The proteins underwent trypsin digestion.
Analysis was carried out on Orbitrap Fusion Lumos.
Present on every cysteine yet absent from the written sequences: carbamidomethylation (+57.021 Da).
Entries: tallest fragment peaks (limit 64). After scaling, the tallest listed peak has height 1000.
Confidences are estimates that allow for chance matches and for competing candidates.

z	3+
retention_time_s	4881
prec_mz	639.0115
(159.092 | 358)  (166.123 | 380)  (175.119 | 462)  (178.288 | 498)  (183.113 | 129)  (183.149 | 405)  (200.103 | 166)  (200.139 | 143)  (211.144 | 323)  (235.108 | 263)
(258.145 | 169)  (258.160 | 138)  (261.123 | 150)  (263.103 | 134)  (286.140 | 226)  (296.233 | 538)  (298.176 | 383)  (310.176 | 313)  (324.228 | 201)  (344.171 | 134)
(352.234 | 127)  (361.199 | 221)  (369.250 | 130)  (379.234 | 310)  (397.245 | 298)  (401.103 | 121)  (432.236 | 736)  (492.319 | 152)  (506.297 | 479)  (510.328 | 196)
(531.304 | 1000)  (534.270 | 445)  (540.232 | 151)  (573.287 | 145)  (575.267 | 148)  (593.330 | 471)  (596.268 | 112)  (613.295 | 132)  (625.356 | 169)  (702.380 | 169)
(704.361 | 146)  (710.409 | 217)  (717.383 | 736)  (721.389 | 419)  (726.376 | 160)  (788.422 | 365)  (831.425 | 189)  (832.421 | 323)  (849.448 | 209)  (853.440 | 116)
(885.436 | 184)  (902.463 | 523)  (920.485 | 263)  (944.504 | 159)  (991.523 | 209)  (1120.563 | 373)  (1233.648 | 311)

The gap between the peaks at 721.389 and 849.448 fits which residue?
Observed 128.059, residue mass 128.059, matched to glutamine (Q).

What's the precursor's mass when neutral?
Evaluating 3 × (m/z − 1.00728) gives 1914.013 Da.

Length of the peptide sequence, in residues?
18 residues long.

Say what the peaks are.
| m/z | ion |
|---|---|
| 310.176 | y2 |
| 506.297 | y4 |
| 593.330 | y5 |
| 721.389 | y6 |
| 361.199 | y6 2+ |
| 849.448 | y7 |
| 920.485 | y8 |
| 991.523 | y9 |
| 1120.563 | y10 |
| 1233.648 | y11 |
| 286.140 | b3 |
| 704.361 | y6-NH3 |
| 832.421 | y7-NH3 |
| 258.145 | a3 |
| 298.176 | int(PLS) |
| 324.228 | int(IPL) |
| 397.245 | int(PLSV) |
| 510.328 | int(PLSVI) |

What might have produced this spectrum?
DGIPLSVIEAAQQSPVYK (99%)

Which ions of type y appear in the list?
y2, y4, y5, y6, y7, y8, y9, y10 and y11.